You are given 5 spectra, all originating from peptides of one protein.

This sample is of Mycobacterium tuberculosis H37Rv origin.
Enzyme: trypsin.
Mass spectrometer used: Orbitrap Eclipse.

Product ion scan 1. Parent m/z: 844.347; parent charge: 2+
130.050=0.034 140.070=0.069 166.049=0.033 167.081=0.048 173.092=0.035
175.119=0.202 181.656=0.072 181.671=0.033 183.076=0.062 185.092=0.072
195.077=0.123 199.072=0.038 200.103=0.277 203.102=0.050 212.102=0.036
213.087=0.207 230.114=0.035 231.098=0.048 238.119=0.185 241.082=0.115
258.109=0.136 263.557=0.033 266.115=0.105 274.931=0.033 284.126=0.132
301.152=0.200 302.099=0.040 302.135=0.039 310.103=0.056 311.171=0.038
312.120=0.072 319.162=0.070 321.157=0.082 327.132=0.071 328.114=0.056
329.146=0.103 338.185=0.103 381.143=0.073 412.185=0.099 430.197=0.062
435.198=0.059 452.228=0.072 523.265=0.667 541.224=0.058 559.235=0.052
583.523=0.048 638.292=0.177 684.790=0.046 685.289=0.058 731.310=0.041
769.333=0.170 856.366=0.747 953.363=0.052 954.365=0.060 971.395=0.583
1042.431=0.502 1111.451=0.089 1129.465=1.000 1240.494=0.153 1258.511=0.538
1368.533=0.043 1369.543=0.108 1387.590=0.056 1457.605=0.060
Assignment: ETAQESADSMDANYR
Confidence: 99%
Identified fragments: 173.09 int(TA), 175.12 y1, 200.10 int(AQ), 203.10 a2, 213.09 b2-H2O, 230.11 int(QE-CO), 231.10 b2, 258.11 int(QE), 284.13 b3-H2O, 301.15 int(TAQ), 302.14 b3, 321.16 y2-NH3, 329.15 int(AQE), 338.19 y2, 412.19 b4-H2O, 430.20 b4, 435.20 y3-NH3, 452.23 y3, 523.27 y4, 541.22 b5-H2O, 559.24 b5, 638.29 y5, 769.33 y6, 856.37 y7, 954.37 y8-NH3, 971.40 y8, 1042.43 y9, 1111.45 y10-H2O, 1129.47 y10, 1240.49 y11-H2O, 1258.51 y11, 1369.54 y12-NH3, 1457.61 y13

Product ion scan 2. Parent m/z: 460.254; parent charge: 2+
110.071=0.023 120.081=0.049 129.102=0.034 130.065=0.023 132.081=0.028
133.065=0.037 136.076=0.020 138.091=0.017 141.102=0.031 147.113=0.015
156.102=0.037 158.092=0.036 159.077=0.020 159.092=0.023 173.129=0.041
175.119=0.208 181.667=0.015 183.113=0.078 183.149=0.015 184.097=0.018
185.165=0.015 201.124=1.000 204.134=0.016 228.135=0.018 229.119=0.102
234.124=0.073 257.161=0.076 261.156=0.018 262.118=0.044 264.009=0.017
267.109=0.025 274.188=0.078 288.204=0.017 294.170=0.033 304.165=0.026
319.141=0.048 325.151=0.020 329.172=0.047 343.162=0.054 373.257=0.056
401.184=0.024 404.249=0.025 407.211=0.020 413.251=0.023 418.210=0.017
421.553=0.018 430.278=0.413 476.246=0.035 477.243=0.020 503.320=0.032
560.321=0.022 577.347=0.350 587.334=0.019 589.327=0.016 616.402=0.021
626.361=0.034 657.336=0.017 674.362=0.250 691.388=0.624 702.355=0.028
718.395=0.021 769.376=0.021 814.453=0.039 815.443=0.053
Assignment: DLNFGVVR
Confidence: 99%
Identified fragments: 120.08 imm(F), 158.09 y1-NH3, 175.12 y1, 201.12 a2, 228.14 int(LN), 229.12 b2, 234.12 int(NF-CO), 257.16 y2-NH3, 262.12 int(NF), 274.19 y2, 304.17 int(FGV), 319.14 int(NFG), 325.15 b3-H2O, 343.16 b3, 373.26 y3, 413.25 y4-NH3, 418.21 int(NFGV), 430.28 y4, 560.32 y5-NH3, 577.35 y5, 674.36 y6-NH3, 691.39 y6

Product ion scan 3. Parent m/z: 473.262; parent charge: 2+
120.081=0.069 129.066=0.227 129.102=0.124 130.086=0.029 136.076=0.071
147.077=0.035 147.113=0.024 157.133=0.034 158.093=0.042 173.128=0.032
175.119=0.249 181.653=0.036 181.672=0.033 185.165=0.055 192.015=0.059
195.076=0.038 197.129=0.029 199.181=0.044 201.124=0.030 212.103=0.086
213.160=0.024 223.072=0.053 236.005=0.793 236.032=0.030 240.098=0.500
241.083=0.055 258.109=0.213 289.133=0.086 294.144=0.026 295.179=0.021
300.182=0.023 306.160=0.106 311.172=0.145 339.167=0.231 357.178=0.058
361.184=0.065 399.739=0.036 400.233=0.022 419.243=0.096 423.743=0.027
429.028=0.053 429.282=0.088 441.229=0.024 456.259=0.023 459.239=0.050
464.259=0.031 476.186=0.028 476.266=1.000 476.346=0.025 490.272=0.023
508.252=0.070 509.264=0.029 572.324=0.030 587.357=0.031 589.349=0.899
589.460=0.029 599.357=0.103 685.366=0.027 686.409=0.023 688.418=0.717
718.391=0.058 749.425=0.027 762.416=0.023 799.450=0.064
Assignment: EQVLGLMR
Confidence: 99%
Identified fragments: 158.09 y1-NH3, 175.12 y1, 185.17 int(VL-CO), 213.16 int(VL), 240.10 b2-H2O, 241.08 b2-NH3, 258.11 b2, 289.13 y2-NH3, 295.18 y5^2, 306.16 y2, 339.17 b3-H2O, 357.18 b3, 400.23 y7-NH3^2, 419.24 y3, 459.24 y4-NH3, 464.26 precursor-H2O^2, 476.27 y4, 572.32 y5-NH3, 589.35 y5, 688.42 y6, 799.45 y7-NH3

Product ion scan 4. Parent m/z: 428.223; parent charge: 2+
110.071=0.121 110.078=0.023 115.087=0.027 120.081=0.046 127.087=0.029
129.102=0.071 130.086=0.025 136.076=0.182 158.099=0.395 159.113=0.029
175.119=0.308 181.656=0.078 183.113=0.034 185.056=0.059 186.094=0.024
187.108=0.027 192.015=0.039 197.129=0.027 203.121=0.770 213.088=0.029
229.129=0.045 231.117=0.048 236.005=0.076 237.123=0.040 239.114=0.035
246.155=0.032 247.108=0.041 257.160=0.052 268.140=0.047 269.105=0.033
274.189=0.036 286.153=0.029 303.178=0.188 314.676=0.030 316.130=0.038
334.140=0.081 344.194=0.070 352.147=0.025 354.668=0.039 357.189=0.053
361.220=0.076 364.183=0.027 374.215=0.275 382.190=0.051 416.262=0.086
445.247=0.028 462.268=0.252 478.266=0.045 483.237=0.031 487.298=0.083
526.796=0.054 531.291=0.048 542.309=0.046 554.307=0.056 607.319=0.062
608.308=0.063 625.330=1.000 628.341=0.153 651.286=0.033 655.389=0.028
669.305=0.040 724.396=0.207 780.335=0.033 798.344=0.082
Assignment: MVYTSVR
Confidence: 99%
Identified fragments: 136.08 imm(Y), 159.11 int(SV-CO), 175.12 y1, 187.11 int(SV), 203.12 a2, 231.12 b2, 257.16 y2-NH3, 274.19 y2, 344.19 y3-NH3, 361.22 y3, 445.25 y4-NH3, 462.27 y4, 607.32 y5-H2O, 608.31 y5-NH3, 625.33 y5, 724.40 y6
Likely also present: LMHTEGEIAGAR, 3+, precursor 428.88. Ions: 246.16 y2, 303.18 y3, 374.22 y4, 382.19 b3, 483.24 b4, 487.30 y5, 669.31 b6, 798.34 b7

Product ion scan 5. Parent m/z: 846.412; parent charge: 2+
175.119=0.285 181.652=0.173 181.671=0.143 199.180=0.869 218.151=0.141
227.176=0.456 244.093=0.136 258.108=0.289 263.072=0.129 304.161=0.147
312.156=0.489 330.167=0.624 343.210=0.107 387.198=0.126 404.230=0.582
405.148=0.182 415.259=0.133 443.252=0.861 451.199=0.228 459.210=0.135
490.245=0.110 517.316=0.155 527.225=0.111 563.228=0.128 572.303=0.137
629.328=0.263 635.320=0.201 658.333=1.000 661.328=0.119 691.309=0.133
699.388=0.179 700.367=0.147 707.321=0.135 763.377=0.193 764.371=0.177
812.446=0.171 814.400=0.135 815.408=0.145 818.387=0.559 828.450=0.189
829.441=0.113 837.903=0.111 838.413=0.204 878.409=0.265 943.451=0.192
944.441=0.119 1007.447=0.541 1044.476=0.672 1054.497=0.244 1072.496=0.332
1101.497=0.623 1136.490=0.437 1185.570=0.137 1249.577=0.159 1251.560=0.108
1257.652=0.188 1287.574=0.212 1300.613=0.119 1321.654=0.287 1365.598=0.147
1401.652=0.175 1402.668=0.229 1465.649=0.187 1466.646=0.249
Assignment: IITDLEEDQALM(ox)ER
Confidence: 99%
Identified fragments: 175.12 y1, 199.18 a2, 227.18 b2, 304.16 y2, 312.16 int(ITD-H2O), 330.17 int(ITD), 387.20 y3-CH4SO, 415.26 a4, 443.25 b4, 451.20 y3, 459.21 int(TDLE), 635.32 y5, 763.38 y6, 837.90 precursor-NH3^2, 878.41 y7, 943.45 y8-CH4SO, 1007.45 y8, 1072.50 y9-CH4SO, 1136.49 y9, 1185.57 y10-CH4SO, 1249.58 y10, 1401.65 y12-CH4SO, 1465.65 y12, 1466.65 y12 13C
Likely also present: AADM(ox)WGPSSDPAWER, 2+, precursor 846.36. Ions: 258.11 b3, 405.15 b4, 490.25 y3, 658.33 y5, 1044.48 y9, 1101.50 y10, 1287.57 y11

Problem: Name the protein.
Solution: ESX-5 secretion system protein EccC5 (eccC5, P9WNA5).

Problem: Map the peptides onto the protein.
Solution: ETAQESADSMDANYR (116-130), DLNFGVVR (157-164), EQVLGLMR (228-235), MVYTSVR (285-291), IITDLEEDQALMER (550-563).

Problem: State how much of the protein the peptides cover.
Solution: That is 52 of 1391 residues, so 4%.